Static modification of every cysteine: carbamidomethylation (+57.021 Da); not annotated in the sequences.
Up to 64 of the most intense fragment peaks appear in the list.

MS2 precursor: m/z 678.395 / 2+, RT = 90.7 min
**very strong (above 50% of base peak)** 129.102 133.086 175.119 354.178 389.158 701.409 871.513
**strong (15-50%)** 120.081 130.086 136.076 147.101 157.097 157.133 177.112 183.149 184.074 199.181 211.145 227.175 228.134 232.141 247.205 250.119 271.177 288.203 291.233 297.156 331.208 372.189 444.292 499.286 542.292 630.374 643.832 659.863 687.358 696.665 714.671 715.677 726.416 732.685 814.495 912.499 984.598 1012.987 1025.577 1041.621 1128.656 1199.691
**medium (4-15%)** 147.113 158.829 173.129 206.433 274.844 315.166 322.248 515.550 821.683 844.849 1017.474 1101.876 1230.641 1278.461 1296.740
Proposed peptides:
1. [Carbamyl]-IASGLGLAWIVGR 0.99
Calculated monoisotopic mass: 1354.7721 Da
Share of listed intensity explained: 51%
Cleavages seen: 12 of 12
Taxon: Homo sapiens
Measured neutral mass: 1354.775 Da
Matched peaks: 871.513 = y8+; 129.102 = a1+; 175.119 = y1+; 701.409 = y6+; 354.178 = b4-H2O+; 157.097 = b1+; 228.134 = b2+; 1041.621 = y10+; 1128.656 = y11+; 630.374 = y5+; 1199.691 = y12+; 984.598 = y9+; 726.416 = b8+; 814.495 = y7+; 232.141 = y2+; 331.208 = y3+; 542.292 = b6+; 372.189 = b4+; 912.499 = b9+; 444.292 = y4+; 297.156 = b3-H2O+; 1025.577 = b10+; 315.166 = b3+

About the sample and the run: Sample origin: Homo sapiens. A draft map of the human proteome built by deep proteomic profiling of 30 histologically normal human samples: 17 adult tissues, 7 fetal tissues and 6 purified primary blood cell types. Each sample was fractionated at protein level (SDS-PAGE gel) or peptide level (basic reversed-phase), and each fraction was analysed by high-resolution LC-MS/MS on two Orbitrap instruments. Recorded for this sample: clinical group: histologically normal; time: fetal; material: heart; extract: basic reversed-phase peptide fractionation; method: basic reversed-phase fractionation, LTQ Orbitrap Elite; fraction: 01. Proteolysis was carried out with trypsin. Fragmentation type: HCD.